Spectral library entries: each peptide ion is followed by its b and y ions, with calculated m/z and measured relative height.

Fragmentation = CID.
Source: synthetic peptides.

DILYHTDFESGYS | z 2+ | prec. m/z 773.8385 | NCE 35
• productMz=269.113; height=2; label=y2
• productMz=326.135; height=2; label=y3
• productMz=413.167; height=5; label=y4
• productMz=542.209; height=4; label=y5
• productMz=611.275; height=2; label=b10^2
• productMz=639.786; height=7; label=b11^2
• productMz=642.325; height=3; label=b5
• productMz=659.783; height=6; label=y11^2
• productMz=689.278; height=2; label=y6
• productMz=721.317; height=100; label=b12^2
• productMz=743.372; height=4; label=b6
• productMz=858.399; height=4; label=b7
• productMz=905.352; height=2; label=y8
• productMz=1005.468; height=7; label=b8
• productMz=1042.411; height=1; label=y9
• productMz=1134.510; height=17; label=b9
• productMz=1205.475; height=2; label=y10
• productMz=1221.542; height=6; label=b10
• productMz=1278.564; height=15; label=b11

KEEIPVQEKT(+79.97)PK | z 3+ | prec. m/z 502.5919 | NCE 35
• productMz=147.113; height=4; label=y1
• productMz=213.093; height=3; label=y3^2
• productMz=244.166; height=100; label=y2
• productMz=258.145; height=19; label=b2
• productMz=277.141; height=2; label=y4^2
• productMz=299.166; height=24; label=b5^2
• productMz=341.662; height=8; label=y5^2
• productMz=348.700; height=6; label=b6^2
• productMz=387.187; height=11; label=b3
• productMz=405.691; height=14; label=y6^2
• productMz=412.729; height=4; label=b7^2
• productMz=425.180; height=9; label=y3
• productMz=455.226; height=14; label=y7^2
• productMz=477.251; height=4; label=b8^2
• productMz=541.298; height=15; label=b9^2
• productMz=553.275; height=17; label=y4
• productMz=560.294; height=17; label=y9^2
• productMz=597.324; height=12; label=b5
• productMz=624.815; height=19; label=y10^2
• productMz=631.805; height=45; label=b10^2
• productMz=680.331; height=52; label=b11^2
• productMz=682.317; height=36; label=y5
• productMz=689.337; height=60; label=y11^2
• productMz=696.393; height=45; label=b6
• productMz=810.376; height=14; label=y6
• productMz=824.451; height=8; label=b7
• productMz=909.444; height=2; label=y7
• productMz=953.494; height=10; label=b8
• productMz=1006.497; height=5; label=y8
• productMz=1081.589; height=1; label=b9

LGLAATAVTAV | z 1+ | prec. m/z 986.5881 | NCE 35
• productMz=426.271; height=5; label=b5
• productMz=527.319; height=5; label=b6
• productMz=561.324; height=2; label=y6
• productMz=598.356; height=16; label=b7
• productMz=697.424; height=50; label=b8
• productMz=798.472; height=36; label=b9
• productMz=869.509; height=100; label=b10

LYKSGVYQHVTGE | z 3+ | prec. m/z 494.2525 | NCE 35
• productMz=148.060; height=3; label=y1
• productMz=205.082; height=14; label=y2
• productMz=277.155; height=8; label=b2
• productMz=306.130; height=6; label=y3
• productMz=324.689; height=6; label=b6^2
• productMz=335.661; height=3; label=y6^2
• productMz=405.198; height=11; label=y4
• productMz=406.221; height=10; label=b7^2
• productMz=417.193; height=21; label=y7^2
• productMz=466.727; height=6; label=y8^2
• productMz=470.250; height=22; label=b8^2
• productMz=538.780; height=11; label=b9^2
• productMz=542.257; height=10; label=y5
• productMz=549.303; height=6; label=b5
• productMz=588.314; height=38; label=b10^2
• productMz=602.801; height=68; label=y11^2
• productMz=638.838; height=100; label=b11^2
• productMz=648.372; height=21; label=b6
• productMz=667.349; height=70; label=b12^2
• productMz=670.315; height=8; label=y6
• productMz=684.333; height=46; label=y12^2
• productMz=811.435; height=3; label=b7
• productMz=833.379; height=17; label=y7

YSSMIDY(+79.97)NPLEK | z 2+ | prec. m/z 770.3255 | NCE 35
• productMz=251.103; height=2; label=b2
• productMz=276.155; height=2; label=y2
• productMz=338.135; height=5; label=b3
• productMz=389.239; height=1; label=y3
• productMz=469.175; height=5; label=b4
• productMz=486.292; height=11; label=y4
• productMz=536.242; height=16; label=y8^2
• productMz=582.259; height=13; label=b5
• productMz=600.335; height=21; label=y5
• productMz=601.762; height=7; label=y9^2
• productMz=645.278; height=22; label=y10^2
• productMz=688.794; height=5; label=y11^2
• productMz=697.286; height=12; label=b6
• productMz=843.365; height=25; label=y6
• productMz=940.316; height=7; label=b7
• productMz=958.392; height=100; label=y7
• productMz=1054.359; height=6; label=b8
• productMz=1071.476; height=59; label=y8
• productMz=1202.516; height=14; label=y9
• productMz=1264.496; height=3; label=b10
• productMz=1289.548; height=11; label=y10
• productMz=1376.580; height=2; label=y11
• productMz=1393.538; height=5; label=b11

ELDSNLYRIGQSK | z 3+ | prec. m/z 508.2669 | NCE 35
• productMz=234.145; height=2; label=y2
• productMz=243.134; height=2; label=b2
• productMz=266.658; height=1; label=y5^2
• productMz=344.709; height=38; label=y6^2
• productMz=362.203; height=2; label=y3
• productMz=419.225; height=25; label=y4
• productMz=426.240; height=76; label=y7^2
• productMz=482.782; height=26; label=y8^2
• productMz=496.246; height=100; label=b8^2
• productMz=532.309; height=11; label=y5
• productMz=539.804; height=24; label=y9^2
• productMz=583.320; height=30; label=y10^2
• productMz=640.833; height=41; label=y11^2
• productMz=645.328; height=1; label=b11^2
• productMz=688.410; height=2; label=y6
• productMz=697.375; height=2; label=y12^2

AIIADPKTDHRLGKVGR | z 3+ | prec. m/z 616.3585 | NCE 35
• productMz=298.213; height=1; label=b3
• productMz=461.788; height=100; label=y8^2
• productMz=484.277; height=2; label=b5
• productMz=569.826; height=1; label=y10^2
• productMz=629.409; height=2; label=y6
• productMz=682.399; height=44; label=y12^2
• productMz=739.913; height=3; label=y13^2
• productMz=775.432; height=8; label=y14^2
• productMz=831.974; height=8; label=y15^2
• productMz=922.569; height=2; label=y8
• productMz=925.499; height=30; label=b9